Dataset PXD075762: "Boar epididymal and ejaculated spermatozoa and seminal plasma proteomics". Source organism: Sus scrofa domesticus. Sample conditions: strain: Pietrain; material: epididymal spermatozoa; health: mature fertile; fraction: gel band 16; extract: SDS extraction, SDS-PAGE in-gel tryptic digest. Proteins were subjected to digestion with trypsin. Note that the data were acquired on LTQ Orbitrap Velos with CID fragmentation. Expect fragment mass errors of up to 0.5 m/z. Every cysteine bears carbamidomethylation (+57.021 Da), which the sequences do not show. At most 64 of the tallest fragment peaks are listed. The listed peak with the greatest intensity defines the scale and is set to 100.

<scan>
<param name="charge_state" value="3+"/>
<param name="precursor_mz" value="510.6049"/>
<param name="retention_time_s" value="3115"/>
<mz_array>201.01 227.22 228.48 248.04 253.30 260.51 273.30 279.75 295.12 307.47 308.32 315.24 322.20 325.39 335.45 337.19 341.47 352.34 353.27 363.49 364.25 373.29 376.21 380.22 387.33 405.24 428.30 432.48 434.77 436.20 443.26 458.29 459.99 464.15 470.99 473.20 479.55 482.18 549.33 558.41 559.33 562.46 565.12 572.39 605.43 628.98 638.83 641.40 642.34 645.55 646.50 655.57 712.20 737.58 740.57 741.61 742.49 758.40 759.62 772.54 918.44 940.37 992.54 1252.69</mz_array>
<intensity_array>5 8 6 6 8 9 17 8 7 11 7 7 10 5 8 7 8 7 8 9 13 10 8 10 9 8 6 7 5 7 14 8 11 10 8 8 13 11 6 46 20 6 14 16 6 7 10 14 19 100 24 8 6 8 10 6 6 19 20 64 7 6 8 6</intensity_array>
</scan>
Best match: CSQPVSILSPNSLK - very strong
Cleavages seen: 8 of 13
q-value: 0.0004
Precursor neutral mass: 1528.793 Da
Matched peaks:
260.51 → y2
558.41 → y5
279.75 → y5^2+
645.55 → y6
758.40 → y7
380.22 → y7^2+
248.04 → b2
376.21 → b3
473.20 → b4
572.39 → b5
772.54 → b7
740.57 → y7-H2O
470.99 → y9-H2O^2+
641.40 → b6-H2O
1252.69 → b12-H2O
443.26 → b8^2+ or y4-H2O
642.34 → y12^2+ or b6-NH3
559.33 → y5 isotope
646.50 → y6 isotope